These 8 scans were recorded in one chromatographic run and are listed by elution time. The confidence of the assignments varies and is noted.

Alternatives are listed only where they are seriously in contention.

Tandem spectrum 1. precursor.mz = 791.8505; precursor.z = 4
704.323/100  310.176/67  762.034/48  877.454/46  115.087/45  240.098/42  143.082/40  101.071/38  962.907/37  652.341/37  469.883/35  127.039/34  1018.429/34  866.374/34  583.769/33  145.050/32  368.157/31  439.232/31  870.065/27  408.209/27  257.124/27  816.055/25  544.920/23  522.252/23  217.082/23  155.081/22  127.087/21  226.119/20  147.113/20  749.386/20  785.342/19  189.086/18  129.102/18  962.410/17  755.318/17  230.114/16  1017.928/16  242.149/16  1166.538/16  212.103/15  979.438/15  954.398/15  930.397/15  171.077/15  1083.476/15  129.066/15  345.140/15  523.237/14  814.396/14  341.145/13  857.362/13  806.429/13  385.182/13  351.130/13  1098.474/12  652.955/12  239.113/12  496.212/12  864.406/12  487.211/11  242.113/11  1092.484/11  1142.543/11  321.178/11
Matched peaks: 101.071 = Imm-Q | 115.087 = a2 | 129.102 = y1-H2O | 143.082 = b2 | 147.113 = y1 | 212.103 = b3-H2O | 230.114 = b3 | 321.178 = y3 | 341.145 = b4-H2O | 345.140 = internal-SEQ | 385.182 = internal-QQQ | 408.209 = y4 | 487.211 = b5 | 522.252 = y5 | 749.386 = y7 | 864.406 = y8 | 954.398 = y17-NH3^2 | 962.907 = y17^2 | 979.438 = b17^2 | 1017.928 = y18-H2O^2 | 1018.429 = y18-NH3^2 | 1083.476 = y19^2 | 1092.484 = y10
Assignment: AASEQQQQQLQGEQHEHN(+0.98)NNN(+0.98)NINSSSK
Chance of being right: 30%
Other candidates: AASEQQQQQLQGEQHEHNNN(+0.98)N(+0.98)NINSSSK, probability 25%; AASEQQQQQLQGEQHEHNNN(+0.98)NNIN(+0.98)SSSK, probability 5%; AASEQQQQQLQGEQHEHNN(+0.98)NN(+0.98)NINSSSK, probability 5%; anything else, probability 35%

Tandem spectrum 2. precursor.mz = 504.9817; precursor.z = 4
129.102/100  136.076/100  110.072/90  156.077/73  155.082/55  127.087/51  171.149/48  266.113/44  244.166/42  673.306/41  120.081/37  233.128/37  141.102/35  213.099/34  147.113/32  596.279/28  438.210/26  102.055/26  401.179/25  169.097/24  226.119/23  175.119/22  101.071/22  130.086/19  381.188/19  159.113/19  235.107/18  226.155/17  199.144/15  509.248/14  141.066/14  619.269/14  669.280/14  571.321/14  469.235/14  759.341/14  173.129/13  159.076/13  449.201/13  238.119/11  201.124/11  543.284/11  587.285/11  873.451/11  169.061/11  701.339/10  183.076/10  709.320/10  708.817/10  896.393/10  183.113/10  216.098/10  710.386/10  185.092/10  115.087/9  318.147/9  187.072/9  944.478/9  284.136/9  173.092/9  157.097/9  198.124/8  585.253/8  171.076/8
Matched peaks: 101.071 = Imm-Q | 102.055 = a1 | 110.072 = Imm-H | 136.076 = Imm-Y | 156.077 = y1 | 159.076 = a2 | 169.061 = b2-H2O | 187.072 = b2 | 213.099 = y2 | 216.098 = internal-SAG | 226.119 = internal-GPA | 266.113 = b3-H2O | 284.136 = y3 | 318.147 = internal-GPY | 381.188 = y4 | 438.210 = y5 | 449.201 = y13^3 | 509.248 = y6 | 596.279 = y7 | 673.306 = y13^2 | 708.817 = y14^2 | 709.320 = y14^2 M+1 | 759.341 = y8 | 896.393 = y9
Assignment: EGPYGPAPSHQHYSAGPAGH
Chance of being right: 99%
Other candidates: -
Modified residues: none
Calculated mass: 2015.8874 Da

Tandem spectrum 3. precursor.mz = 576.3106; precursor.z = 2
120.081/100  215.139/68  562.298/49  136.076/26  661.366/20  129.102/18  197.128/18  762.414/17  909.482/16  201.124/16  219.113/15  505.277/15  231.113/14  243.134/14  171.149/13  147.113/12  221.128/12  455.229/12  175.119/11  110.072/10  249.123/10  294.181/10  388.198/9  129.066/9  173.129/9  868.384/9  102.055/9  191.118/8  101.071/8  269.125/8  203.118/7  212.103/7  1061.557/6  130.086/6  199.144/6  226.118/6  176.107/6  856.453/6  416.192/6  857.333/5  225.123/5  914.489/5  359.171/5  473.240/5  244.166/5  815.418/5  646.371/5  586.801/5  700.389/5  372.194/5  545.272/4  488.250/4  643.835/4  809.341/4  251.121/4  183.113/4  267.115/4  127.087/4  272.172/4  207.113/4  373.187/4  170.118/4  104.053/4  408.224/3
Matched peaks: 102.055 = a1 | 120.081 = Imm-F | 129.102 = y1-H2O | 130.086 = y1-NH3 | 147.113 = y1 | 173.129 = internal-TV-CO | 183.113 = internal-TV-H2O | 201.124 = internal-TV | 212.103 = internal-PN | 215.139 = a2 | 221.128 = internal-FT-CO | 225.123 = b2-H2O | 231.113 = internal-FT-H2O | 243.134 = b2 | 249.123 = internal-FT | 269.125 = internal-GPN | 294.181 = y2 | 359.171 = internal-PNF | 372.194 = b3-H2O | 408.224 = y3 | 416.192 = internal-GPNF | 473.240 = b4-H2O | 488.250 = y4-NH3 | 505.277 = y4 | 545.272 = y5-NH3 | 562.298 = y5 | 661.366 = y6 | 762.414 = y7 | 909.482 = y8
Assignment: EIFTVGPNFK
Chance of being right: 99%
Other candidates: -
Modified residues: none
Calculated mass: 1150.6023 Da
From protein: Large ribosomal subunit protein uL30 (RpL7, P32100)
Position in protein: 197-206

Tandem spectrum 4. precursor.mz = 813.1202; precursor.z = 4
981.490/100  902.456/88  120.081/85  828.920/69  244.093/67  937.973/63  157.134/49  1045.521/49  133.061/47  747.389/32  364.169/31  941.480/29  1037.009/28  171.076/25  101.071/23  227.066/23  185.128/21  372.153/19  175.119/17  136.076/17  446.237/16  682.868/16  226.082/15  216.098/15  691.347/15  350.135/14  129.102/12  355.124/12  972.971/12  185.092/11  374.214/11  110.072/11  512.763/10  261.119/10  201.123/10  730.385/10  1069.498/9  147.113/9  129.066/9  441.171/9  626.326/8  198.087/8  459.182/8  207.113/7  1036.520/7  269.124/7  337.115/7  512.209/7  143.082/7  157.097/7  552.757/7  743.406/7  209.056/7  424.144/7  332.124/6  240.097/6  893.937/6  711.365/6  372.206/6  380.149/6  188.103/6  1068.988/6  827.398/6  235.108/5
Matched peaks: 110.072 = Imm-H | 120.081 = Imm-F | 129.102 = y1-H2O | 136.076 = Imm-Y | 147.113 = y1 | 157.134 = a2 | 185.128 = b2 | 711.365 = y6 | 1068.988 = y18^2 | 1069.498 = y18^2 M+1
Assignment: AIFSDLEDGYGLNHEYMSHEEVYNSTVK selected as M+2
Chance of being right: 45%
Other candidates: anything else, probability 55%

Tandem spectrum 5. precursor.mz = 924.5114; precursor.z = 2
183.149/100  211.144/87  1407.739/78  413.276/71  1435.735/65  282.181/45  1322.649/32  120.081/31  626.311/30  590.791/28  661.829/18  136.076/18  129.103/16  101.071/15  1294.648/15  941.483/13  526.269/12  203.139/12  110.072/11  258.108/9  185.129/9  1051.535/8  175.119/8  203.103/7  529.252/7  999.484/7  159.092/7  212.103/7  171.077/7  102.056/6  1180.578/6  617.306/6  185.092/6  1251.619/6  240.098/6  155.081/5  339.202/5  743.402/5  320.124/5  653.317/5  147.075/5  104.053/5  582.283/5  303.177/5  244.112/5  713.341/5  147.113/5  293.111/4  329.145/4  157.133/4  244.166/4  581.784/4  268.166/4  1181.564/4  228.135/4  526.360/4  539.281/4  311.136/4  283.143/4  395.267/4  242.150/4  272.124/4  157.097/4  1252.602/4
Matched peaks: 101.071 = Imm-Q | 102.056 = Imm-E | 159.092 = Imm-W | 185.129 = y2-H2O | 203.139 = y2 | 244.112 = b2 | 272.124 = internal-EAA | 282.181 = internal-AIP | 311.136 = internal-QEA-H2O | 329.145 = internal-QEA | 339.202 = internal-PIQ | 395.267 = y4-H2O | 413.276 = y4 | 526.269 = b9^2 | 526.360 = y5 | 529.252 = b4 | 539.281 = internal-PIQEA | 581.784 = b10-H2O^2 | 582.283 = b10-NH3^2 | 590.791 = b10^2 | 617.306 = b11-H2O^2 | 626.311 = b5 | 653.317 = b12-NH3^2 | 661.829 = b12^2 | 713.341 = b6 | 1051.535 = b9 | 1180.578 = b10 | 1251.619 = b11 | 1294.648 = a12 | 1322.649 = b12 | 1407.739 = a13 | 1435.735 = b13
Assignment: GWERPSPIQEAAIPIAL
Chance of being right: 99%
Other candidates: -
Modified residues: none
Calculated mass: 1846.9941 Da
From protein: ATP-dependent RNA helicase me31b (me31B, P23128)
Position in protein: 77-93

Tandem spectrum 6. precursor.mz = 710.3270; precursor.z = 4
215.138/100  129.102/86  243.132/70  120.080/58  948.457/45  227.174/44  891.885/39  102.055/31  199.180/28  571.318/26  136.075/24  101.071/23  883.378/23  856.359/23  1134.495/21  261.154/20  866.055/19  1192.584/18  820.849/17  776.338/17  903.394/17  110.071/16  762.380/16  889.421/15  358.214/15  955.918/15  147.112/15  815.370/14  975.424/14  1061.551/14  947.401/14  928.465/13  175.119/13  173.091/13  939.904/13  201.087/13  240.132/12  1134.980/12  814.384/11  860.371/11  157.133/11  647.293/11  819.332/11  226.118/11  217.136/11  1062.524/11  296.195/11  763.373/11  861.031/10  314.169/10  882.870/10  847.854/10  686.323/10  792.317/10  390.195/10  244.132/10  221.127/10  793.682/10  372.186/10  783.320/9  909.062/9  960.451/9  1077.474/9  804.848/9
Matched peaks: 101.071 = Imm-Q | 102.055 = Imm-E | 129.102 = y1-H2O | 147.112 = y1 | 173.091 = internal-EA-CO | 201.087 = internal-EA | 215.138 = a2 | 243.132 = b2 | 244.132 = y2-NH3 | 261.154 = y2 | 314.169 = b3 | 372.186 = y3-H2O | 390.195 = y3 | 571.318 = b5 | 647.293 = y5 | 686.323 = b6 | 776.338 = y6 | 815.370 = b7 | 820.849 = y14^2 | 847.854 = y15-NH3^2 | 856.359 = y15^2 | 866.055 = y23^3 | 882.870 = y16-H2O^2 | 883.378 = y16-NH3^2 | 889.421 = y7 | 891.885 = y16^2 | 909.062 = y24^3 | 928.465 = b8 | 939.904 = b17^2 | 947.401 = y17-NH3^2 | 955.918 = y17^2 | 960.451 = y8 | 975.424 = b18^2 | 1134.495 = y20^2
Assignment: LEAEKDELQAALEEAEAALEQEENK + a calcium ion in place of two protons (+37.947 Da) (site open)
Chance of being right: 90%
Other candidates: -

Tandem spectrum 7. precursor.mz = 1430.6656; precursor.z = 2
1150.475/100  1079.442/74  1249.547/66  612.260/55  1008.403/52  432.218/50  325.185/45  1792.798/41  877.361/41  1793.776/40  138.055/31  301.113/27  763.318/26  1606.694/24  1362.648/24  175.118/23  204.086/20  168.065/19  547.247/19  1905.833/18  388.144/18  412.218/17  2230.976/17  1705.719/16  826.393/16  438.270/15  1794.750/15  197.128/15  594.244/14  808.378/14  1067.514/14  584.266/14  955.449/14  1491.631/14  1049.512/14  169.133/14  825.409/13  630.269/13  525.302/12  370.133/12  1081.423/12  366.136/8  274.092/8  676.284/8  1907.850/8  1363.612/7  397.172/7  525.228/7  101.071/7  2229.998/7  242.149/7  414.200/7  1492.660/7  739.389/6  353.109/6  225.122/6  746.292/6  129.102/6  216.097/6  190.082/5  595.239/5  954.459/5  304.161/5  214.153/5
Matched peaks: 101.071 = Imm-Q | 169.133 = internal-PV-CO | 175.118 = y1 | 197.128 = internal-PV | 216.097 = internal-QS | 225.122 = b2-H2O | 242.149 = internal-VAA | 301.113 = internal-N(+0.98)GQ | 304.161 = y2 | 388.144 = internal-N(+0.98)GQS | 397.172 = b4-H2O | 412.218 = internal-QSPV | 414.200 = internal-LN(+0.98)GQ | 432.218 = y3 | 525.228 = b5-H2O | 547.247 = y4 | 612.260 = b6-H2O | 630.269 = b6 | 676.284 = y5 | 746.292 = y6-NH3 | 763.318 = y6 | 808.378 = b8-H2O | 826.393 = b8 | 877.361 = y7 | 1008.403 = y8 | 1079.442 = y9 | 1150.475 = y10 | 1249.547 = y11 | 1606.694 = y14 | 1792.798 = y16
Assignment: ELN(+0.98)GQSPVQ(+0.98)LSVDEIVAAMNSEDQER
Chance of being right: 80%
Other candidates: ELNGQ(+0.98)SPVQLSVDEIVAAMNSEDQER selected as M+1, probability 15%
From protein: Importin subunit alpha (Pen, P52295)
Position in protein: 60-85

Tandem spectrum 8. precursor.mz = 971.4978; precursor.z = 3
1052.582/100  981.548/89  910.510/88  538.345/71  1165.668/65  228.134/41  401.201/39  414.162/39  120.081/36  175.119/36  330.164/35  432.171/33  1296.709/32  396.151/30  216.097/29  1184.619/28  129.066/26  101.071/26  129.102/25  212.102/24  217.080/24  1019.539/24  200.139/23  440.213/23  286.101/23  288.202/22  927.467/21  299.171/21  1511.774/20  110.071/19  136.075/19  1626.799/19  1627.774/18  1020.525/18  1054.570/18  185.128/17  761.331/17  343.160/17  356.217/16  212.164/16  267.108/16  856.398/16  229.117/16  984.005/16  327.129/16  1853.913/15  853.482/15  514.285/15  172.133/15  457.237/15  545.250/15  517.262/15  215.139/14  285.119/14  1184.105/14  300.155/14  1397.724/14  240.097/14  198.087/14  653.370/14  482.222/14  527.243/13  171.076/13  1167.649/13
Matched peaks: 101.071 = a2 | 110.071 = Imm-H | 129.066 = b2 | 175.119 = y1 | 185.128 = internal-IA | 198.087 = b3-H2O | 200.139 = internal-IN-CO | 215.139 = internal-IT | 216.097 = b3 | 217.080 = internal-SE | 228.134 = internal-IN | 229.117 = internal-DI | 285.119 = b4-H2O | 288.202 = y2 | 299.171 = internal-AIN | 300.155 = internal-DIA | 330.164 = internal-SEI | 343.160 = internal-NLD | 401.201 = internal-TDIA | 414.162 = b5-H2O | 432.171 = b5 | 517.262 = a6 | 527.243 = b6-H2O | 538.345 = y4 | 545.250 = b6 | 653.370 = y5 | 761.331 = b8 | 853.482 = y7 | 856.398 = b9-H2O | 910.510 = y8 | 927.467 = y17^2 | 981.548 = y9 | 984.005 = y18^2 | 1019.539 = y19^2 | 1052.582 = y10 | 1165.668 = y11 | 1184.105 = y22^2 | 1296.709 = y12 | 1511.774 = y14 | 1626.799 = y15
Assignment: GASSEITDIAINLDNTMLAAGSLDHILR selected as M+1
Chance of being right: 98%
Other candidates: -
Modified residues: none
Calculated mass: 2910.4757 Da
From protein: BRWD3 (BRWD3, Q9VC96)
Position in protein: 223-250

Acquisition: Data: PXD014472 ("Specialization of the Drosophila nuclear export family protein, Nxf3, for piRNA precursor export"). Sample from Drosophila melanogaster. The sample: strain: w1118; material: ovary; genotype: wild type (control); time: 3-5 days old; treatment: Nxf3 immunoprecipitation; extract: anti-Nxf3 immunoprecipitate, on-bead trypsin digest. Proteolysis was carried out with trypsin. Measured on Q Exactive HF (HCD).